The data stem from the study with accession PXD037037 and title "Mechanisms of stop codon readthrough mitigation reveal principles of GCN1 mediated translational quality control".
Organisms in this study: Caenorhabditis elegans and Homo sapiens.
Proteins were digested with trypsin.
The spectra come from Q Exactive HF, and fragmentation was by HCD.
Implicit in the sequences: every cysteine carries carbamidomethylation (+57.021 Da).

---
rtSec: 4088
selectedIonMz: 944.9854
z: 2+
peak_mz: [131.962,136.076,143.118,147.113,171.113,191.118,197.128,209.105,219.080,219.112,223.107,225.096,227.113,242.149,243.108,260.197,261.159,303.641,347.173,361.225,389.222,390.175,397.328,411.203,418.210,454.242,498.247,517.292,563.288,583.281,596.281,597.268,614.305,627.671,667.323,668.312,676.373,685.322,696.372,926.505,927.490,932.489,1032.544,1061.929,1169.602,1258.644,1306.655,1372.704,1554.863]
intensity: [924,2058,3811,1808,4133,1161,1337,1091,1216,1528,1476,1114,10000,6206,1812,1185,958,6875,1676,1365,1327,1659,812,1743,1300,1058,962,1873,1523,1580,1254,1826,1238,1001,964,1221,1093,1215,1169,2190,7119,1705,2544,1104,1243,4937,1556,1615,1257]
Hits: {"AVAFQNPQTHVIENLHA": "99%"}
Mods: none
Chemical formula: C84H129N25O25
Calculated mass: 1887.9591 Da
Precursor error: -1.5 ppm
Share of listed intensity explained: 45%
Bond coverage: 10 of 16
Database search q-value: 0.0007
Taxon: Homo sapiens
Residues whose order the peaks leave open: A1-V2, P7-T9, H10-V11, N14-L15, H16-A17
What each peak is:
227.113,y2
242.149,b3
1258.644,y11
171.113,b2
143.118,a2
932.489,y8
347.173,internal AFQ
390.175,internal FQN
1372.704,y12
583.281,y5
361.225,a4
389.222,b4
614.305,b6-NH3
696.372,y6
676.373,internal PQTHVI
209.105,y2-H2O
454.242,y4